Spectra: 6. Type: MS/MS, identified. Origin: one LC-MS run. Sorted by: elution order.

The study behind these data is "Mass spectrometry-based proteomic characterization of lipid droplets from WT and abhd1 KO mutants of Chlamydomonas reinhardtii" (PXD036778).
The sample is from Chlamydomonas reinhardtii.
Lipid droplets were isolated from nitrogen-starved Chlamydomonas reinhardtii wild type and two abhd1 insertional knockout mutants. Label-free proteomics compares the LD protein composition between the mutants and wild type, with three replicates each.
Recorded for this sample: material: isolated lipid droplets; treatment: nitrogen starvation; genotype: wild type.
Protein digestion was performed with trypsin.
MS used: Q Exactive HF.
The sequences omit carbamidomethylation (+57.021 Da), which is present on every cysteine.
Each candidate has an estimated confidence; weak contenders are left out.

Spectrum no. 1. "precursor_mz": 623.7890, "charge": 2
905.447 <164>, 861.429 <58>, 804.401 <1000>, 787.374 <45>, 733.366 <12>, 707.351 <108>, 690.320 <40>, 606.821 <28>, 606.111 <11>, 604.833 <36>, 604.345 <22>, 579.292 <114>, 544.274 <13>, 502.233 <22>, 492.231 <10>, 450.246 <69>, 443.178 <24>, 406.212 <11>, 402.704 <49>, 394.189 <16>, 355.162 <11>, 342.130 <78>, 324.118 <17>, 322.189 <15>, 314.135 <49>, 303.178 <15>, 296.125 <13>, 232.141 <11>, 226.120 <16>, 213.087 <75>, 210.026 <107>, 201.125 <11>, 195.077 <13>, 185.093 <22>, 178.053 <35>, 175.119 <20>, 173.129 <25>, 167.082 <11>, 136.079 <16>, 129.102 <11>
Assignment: [Delta:H(2)C(2)]-EGETPQEFAGR [very likely]
PTMs: an acetaldehyde adduct on the N-terminus
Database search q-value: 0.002
Precursor neutral mass: 1245.563 Da
Order not shown by the fragments: E1-G2
Peak labels: 175.119 y1, 232.141 y2, 303.178 y3, 450.246 y4, 579.292 y5, 707.351 y6, 804.401 y7, 402.704 y7^2, 905.447 y8, 213.087 b2, 342.130 b3, 443.178 b4, 690.320 y6-NH3, 787.374 y7-NH3, 394.189 y7-NH3^2, 195.077 b2-H2O, 324.118 b3-H2O, 185.093 a2, 314.135 a3, 226.120 internal-PQ, 355.162 internal-PQE, 502.233 internal-PQEF

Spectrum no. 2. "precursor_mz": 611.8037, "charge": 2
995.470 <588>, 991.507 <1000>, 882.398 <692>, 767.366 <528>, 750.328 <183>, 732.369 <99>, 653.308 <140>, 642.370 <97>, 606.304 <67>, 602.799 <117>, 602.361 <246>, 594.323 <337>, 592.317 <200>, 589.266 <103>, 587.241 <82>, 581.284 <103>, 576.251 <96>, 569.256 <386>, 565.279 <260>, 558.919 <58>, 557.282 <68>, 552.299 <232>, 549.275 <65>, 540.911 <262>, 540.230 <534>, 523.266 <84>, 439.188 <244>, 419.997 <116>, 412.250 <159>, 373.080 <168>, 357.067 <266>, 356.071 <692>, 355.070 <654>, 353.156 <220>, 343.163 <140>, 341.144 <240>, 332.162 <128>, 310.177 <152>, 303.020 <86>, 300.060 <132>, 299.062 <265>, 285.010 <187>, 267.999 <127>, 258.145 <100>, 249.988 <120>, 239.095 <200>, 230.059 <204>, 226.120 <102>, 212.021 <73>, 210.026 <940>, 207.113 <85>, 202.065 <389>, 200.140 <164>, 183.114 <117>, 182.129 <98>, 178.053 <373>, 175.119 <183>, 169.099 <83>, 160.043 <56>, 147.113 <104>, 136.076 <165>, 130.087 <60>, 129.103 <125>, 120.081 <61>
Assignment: QVLDNLTM[Dioxidation]EK [very likely]
PTMs: dioxidation on M8
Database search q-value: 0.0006
Precursor neutral mass: 1221.593 Da
Order not shown by the fragments: Q1-V2, M8-E9
Peak labels: 147.113 y1, 439.188 y3, 540.230 y4, 653.308 y5, 767.366 y6, 882.398 y7, 995.470 y8, 129.103 y1-H2O, 130.087 y1-NH3, 258.145 y2-H2O, 750.328 y6-NH3, 200.140 a2, 602.799 parent-H2O^2, 343.163 internal-LDN

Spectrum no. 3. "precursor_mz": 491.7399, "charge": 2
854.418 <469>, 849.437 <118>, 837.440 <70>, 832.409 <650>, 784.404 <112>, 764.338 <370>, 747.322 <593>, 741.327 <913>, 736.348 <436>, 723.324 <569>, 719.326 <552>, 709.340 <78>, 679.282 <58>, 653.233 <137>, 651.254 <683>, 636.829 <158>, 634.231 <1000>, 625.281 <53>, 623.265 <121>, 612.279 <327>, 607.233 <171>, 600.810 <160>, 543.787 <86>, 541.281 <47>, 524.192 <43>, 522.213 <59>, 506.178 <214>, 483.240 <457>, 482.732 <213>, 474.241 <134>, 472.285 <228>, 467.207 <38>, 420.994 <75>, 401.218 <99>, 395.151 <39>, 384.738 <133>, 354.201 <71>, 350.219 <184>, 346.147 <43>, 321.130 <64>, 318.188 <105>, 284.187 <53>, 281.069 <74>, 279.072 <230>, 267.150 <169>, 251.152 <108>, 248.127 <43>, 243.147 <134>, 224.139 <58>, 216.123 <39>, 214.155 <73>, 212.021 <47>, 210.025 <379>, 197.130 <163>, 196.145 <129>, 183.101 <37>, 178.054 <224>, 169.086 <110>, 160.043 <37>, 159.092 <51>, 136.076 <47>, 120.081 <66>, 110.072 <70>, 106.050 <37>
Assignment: QLEEELLS with a sodium ion in place of a proton (+21.982 Da) (unlocalised) [very likely]
Precursor neutral mass: 981.465 Da
Peak labels: 106.050 y1, 483.240 y4, 612.279 y5, 741.327 y6, 854.418 y7, 651.254 b5, 764.338 b6, 723.324 y6-H2O, 224.139 b2-H2O, 634.231 b5-NH3, 747.322 b6-NH3, 214.155 a2, 623.265 a5, 736.348 a6, 482.732 parent-H2O^2

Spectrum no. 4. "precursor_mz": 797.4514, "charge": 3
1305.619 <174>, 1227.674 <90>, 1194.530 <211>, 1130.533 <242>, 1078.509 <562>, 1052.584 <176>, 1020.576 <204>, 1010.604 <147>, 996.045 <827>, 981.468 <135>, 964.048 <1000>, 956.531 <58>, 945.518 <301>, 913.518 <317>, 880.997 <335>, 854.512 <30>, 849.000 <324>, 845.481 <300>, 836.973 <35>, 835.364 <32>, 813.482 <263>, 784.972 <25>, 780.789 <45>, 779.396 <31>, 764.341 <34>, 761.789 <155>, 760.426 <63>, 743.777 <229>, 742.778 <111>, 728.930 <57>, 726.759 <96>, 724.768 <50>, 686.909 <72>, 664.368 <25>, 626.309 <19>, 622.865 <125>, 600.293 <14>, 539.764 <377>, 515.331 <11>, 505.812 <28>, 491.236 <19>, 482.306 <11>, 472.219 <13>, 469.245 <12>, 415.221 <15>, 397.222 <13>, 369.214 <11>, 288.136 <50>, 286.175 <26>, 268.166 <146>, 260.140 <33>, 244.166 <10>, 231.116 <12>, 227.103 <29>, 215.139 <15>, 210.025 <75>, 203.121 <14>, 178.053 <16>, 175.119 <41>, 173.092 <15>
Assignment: ATLLTEAGLM[Oxidation]KPHPEVVAALRR via the M+1 peak [near certain]
PTMs: oxidation on M10
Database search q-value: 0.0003
Precursor neutral mass: 2389.332 Da (M+1 peak)
Order not shown by the fragments: A1-T2, G8-L9, P12-H13, P14-R21
Peak labels: 175.119 y1, 1010.604 y9, 505.812 y9^2, 622.865 y11^2, 686.909 y12^2, 760.426 y13^2, 845.481 y15^2, 880.997 y16^2, 945.518 y17^2, 996.045 y18^2, 1052.584 y19^2, 173.092 b2, 286.175 b3, 813.482 y15-CH4SO^2, 836.973 y15-NH3^2, 849.000 y16-CH4SO^2, 913.518 y17-CH4SO^2, 964.048 y18-CH4SO^2, 268.166 b3-H2O

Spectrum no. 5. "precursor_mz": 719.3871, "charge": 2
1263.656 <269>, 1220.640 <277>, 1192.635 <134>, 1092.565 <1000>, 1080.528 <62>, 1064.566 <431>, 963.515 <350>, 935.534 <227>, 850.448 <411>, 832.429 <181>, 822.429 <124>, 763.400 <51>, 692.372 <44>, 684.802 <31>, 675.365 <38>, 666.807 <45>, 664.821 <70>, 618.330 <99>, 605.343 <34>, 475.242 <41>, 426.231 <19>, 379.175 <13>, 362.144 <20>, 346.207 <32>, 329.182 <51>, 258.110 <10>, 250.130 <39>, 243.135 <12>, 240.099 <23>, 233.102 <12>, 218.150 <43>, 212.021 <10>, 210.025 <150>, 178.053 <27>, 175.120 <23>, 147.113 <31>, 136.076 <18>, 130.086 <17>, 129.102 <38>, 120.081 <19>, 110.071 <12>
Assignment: ARELLSASLEQAK with a sodium ion in place of a proton (+21.982 Da) (unlocalised) [very likely]
Precursor neutral mass: 1436.760 Da
Peak labels: 147.113 y1, 218.150 y2, 346.207 y3, 475.242 y4, 675.365 y6, 379.175 b3, 605.343 b5, 692.372 b6, 763.400 b7, 850.448 b8, 963.515 b9, 1092.565 b10, 1220.640 b11, 129.102 y1-H2O, 130.086 y1-NH3, 329.182 y3-NH3, 1192.635 y11-H2O, 362.144 b3-NH3, 832.429 b8-H2O, 935.534 a9, 1064.566 a10, 240.099 internal-EQ-H2O, 243.135 internal-LE, 258.110 internal-EQ

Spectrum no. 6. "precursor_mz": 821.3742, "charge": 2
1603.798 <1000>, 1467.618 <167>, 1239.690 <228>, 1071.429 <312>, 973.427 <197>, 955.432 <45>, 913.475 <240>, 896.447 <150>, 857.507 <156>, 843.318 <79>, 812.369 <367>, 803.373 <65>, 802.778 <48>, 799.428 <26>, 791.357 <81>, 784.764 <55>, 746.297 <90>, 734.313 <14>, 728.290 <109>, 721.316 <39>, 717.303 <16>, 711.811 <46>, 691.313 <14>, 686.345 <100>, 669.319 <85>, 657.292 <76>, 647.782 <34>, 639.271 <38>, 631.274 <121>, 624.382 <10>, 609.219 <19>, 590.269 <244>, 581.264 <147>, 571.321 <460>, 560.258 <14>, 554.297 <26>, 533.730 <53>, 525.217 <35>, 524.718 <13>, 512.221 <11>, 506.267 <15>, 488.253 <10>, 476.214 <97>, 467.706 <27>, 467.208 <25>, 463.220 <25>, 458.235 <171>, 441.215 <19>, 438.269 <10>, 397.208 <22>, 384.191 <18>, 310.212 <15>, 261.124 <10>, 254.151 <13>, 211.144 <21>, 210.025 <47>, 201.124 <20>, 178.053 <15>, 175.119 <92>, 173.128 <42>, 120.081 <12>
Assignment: SIFDIDNIDIGPER + a calcium ion in place of two protons (+37.947 Da) (site open) [very likely]
Precursor neutral mass: 1640.734 Da
Peak labels: 175.119 y1, 458.235 y4, 571.321 y5, 686.345 y6, 799.428 y7, 913.475 y8, 533.730 y9^2, 590.269 y10^2, 647.782 y11^2, 721.316 y12^2, 201.124 b2, 463.220 b4, 843.318 b7, 1071.429 b9, 1467.618 b13, 384.191 y3-NH3, 441.215 y4-NH3, 554.297 y5-NH3, 669.319 y6-NH3, 896.447 y8-NH3, 524.718 y9-H2O^2, 525.217 y9-NH3^2, 581.264 y10-H2O^2, 639.271 y11-NH3^2, 173.128 a2, 812.369 parent-H2O^2, 397.208 internal-IGPE, 120.081 imm(F)